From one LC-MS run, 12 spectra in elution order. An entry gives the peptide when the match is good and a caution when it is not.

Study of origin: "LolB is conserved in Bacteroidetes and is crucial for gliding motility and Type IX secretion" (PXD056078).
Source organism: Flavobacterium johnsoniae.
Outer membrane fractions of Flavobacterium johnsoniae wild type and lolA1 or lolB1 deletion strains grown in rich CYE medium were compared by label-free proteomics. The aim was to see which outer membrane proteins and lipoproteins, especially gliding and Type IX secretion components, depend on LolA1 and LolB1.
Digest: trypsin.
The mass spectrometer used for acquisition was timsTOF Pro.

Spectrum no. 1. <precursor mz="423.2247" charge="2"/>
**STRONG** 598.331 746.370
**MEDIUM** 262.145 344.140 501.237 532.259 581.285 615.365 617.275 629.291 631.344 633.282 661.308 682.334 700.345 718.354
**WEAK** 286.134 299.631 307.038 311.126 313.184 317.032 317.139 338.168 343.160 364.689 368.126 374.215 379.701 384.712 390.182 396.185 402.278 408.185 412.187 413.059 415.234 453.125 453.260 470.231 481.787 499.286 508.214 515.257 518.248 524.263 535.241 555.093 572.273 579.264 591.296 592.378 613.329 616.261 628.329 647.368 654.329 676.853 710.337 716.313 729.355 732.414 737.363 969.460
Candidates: no peptide assigned

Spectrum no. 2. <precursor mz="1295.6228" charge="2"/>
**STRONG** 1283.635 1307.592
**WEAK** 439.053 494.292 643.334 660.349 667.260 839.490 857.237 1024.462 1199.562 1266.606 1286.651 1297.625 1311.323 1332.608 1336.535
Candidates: unidentified

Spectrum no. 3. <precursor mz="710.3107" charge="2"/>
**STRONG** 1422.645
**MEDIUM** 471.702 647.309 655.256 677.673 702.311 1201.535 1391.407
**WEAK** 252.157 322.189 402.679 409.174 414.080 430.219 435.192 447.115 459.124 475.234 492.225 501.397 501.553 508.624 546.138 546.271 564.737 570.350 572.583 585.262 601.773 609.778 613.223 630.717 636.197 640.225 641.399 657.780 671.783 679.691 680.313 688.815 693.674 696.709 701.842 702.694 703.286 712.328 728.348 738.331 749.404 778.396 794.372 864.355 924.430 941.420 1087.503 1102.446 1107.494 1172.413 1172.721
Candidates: unassigned

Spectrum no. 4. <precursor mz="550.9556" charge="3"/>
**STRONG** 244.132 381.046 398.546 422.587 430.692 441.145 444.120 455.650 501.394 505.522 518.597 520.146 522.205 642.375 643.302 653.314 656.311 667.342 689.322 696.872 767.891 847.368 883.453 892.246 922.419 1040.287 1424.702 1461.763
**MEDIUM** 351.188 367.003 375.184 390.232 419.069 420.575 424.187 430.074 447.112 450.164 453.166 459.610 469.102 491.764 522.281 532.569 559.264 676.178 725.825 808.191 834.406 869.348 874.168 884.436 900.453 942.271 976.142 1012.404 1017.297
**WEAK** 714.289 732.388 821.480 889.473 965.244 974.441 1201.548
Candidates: no confident match

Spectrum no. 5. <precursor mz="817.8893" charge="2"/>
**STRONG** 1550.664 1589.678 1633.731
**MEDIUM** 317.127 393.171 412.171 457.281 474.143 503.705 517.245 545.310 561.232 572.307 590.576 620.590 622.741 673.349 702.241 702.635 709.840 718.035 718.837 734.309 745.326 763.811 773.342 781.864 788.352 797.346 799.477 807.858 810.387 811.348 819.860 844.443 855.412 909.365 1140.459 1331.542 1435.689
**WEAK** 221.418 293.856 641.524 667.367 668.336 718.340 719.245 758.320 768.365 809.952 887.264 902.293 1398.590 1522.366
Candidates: no peptide assigned

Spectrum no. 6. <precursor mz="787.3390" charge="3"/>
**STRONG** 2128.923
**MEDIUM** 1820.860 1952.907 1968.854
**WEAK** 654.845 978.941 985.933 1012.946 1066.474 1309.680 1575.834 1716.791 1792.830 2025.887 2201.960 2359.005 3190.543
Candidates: not identified

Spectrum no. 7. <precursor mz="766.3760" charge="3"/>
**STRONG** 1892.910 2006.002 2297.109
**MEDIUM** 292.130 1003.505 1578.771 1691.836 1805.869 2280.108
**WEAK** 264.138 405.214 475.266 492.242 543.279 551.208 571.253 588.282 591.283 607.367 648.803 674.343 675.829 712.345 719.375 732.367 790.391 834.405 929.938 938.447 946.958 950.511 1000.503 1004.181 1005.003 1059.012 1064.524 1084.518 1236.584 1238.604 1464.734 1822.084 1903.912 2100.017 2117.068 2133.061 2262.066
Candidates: no confident match

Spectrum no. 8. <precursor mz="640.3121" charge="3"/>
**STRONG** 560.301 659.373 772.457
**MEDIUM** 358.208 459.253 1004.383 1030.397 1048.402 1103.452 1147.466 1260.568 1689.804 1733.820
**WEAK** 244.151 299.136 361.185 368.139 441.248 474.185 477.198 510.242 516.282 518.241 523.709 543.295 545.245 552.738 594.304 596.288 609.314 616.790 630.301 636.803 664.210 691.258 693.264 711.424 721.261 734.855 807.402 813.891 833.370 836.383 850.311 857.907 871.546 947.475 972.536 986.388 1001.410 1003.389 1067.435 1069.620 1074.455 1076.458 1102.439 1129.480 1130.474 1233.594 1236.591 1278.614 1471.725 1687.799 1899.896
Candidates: unidentified

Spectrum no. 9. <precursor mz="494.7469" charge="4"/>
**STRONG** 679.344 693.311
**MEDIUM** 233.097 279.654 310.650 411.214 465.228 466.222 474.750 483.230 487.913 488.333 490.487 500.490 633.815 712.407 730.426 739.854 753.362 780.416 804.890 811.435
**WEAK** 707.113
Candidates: no reliable match

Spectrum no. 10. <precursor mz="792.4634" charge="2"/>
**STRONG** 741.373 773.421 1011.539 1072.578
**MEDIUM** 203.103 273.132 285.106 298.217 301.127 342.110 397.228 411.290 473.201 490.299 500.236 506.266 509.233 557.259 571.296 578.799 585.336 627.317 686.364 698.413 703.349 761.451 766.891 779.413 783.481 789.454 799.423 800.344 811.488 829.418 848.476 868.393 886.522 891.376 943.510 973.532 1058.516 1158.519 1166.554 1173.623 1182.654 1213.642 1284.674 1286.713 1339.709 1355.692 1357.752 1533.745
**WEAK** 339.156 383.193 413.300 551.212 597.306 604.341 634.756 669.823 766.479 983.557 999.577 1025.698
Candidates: unidentified

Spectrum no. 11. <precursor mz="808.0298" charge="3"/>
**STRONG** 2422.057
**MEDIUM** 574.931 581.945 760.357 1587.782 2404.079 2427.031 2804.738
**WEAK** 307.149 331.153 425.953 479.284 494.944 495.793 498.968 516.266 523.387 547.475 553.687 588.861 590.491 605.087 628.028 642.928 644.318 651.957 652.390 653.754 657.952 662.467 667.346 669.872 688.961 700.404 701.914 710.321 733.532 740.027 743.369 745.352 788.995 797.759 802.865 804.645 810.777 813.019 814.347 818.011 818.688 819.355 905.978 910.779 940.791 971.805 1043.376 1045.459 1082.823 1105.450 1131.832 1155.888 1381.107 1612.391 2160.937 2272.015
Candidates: no peptide assigned

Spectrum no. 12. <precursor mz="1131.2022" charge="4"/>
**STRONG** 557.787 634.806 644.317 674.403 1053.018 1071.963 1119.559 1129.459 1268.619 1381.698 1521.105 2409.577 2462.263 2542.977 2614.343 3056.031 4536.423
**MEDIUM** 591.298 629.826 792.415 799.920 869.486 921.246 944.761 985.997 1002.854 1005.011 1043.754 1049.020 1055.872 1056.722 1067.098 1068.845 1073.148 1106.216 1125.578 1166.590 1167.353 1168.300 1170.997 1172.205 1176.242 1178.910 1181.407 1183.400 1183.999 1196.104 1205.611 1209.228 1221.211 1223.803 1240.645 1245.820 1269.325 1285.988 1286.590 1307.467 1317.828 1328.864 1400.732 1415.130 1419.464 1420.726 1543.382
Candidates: not identified